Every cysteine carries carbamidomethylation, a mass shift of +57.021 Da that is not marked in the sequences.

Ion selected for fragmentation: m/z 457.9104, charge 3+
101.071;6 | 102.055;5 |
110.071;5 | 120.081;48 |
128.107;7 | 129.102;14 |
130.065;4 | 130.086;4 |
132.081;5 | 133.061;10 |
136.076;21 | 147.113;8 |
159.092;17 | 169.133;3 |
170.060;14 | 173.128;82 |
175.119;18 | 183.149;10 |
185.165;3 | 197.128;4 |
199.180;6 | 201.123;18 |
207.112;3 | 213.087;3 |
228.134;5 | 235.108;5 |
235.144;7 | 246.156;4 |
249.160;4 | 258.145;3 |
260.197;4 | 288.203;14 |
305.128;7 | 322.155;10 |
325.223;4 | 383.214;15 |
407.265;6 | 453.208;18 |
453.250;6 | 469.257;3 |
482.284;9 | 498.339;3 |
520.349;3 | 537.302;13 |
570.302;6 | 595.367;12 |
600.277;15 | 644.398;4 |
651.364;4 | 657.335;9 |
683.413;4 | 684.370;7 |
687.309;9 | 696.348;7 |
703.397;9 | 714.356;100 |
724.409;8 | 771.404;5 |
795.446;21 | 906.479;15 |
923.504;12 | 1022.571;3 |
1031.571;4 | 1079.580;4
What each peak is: 175.119 (y1 +R), 246.156 (y2 +A), 383.214 (y3 +H), 482.284 (y4 +V), 595.367 (y5 +L), 724.409 (y6 +E), 795.446 (y7 +A), 923.504 (y8 +Q), 1022.571 (y9 +V), 906.479 (y8-NH3), 453.250 (y8-H2O++), 322.155 (a2), 101.071 (imm. Q), 102.055 (imm. E), 110.071 (imm. H), 136.076 (imm. Y), 159.092 (imm. W)
Best match: WYVQAELVHAR
Match confidence: 99%
Modifications: none | Chemical formula: C64H94N18O16 | Calculated monoisotopic mass: 1370.7095 Da | Bonds covered: 9 of 10 | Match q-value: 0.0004

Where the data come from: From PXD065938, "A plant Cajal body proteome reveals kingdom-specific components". organism=Nicotiana benthamiana. Digestion: trypsin. Where isotope peaks gave a fragment's charge, it was converted to its singly charged m/z.